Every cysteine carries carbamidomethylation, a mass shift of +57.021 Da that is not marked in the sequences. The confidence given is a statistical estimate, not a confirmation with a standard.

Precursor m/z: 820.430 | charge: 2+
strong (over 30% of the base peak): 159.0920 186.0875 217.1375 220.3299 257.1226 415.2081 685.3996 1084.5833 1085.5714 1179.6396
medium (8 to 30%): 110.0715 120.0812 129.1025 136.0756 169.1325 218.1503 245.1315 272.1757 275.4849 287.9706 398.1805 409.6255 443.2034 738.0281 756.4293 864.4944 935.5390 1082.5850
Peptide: ANAWIAEQAPWALAK
Confidence in the match: near certain, 99%
PTMs: none
Formula: C77H114N20O20
Monoisotopic mass: 1638.8518 Da
Share of listed intensity explained: 51%
Order not shown by the fragments: A1-N2, A6-Q8, P10-L13, A14-K15
Annotation: 129.1025: y1-H2O, 159.0920: Imm-W, 186.0875: b2, 218.1503: y2, 257.1226: b3, 415.2081: a4, 443.2034: b4, 685.3996: y6, 756.4293: y7, 1084.5833: y10, 1179.6396: y11-H2O

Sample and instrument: Peptides were generated by digestion with trypsin. Recorded on Orbitrap Fusion. Fragment m/z values are singly charged equivalents where a charge could be assigned, and as recorded otherwise.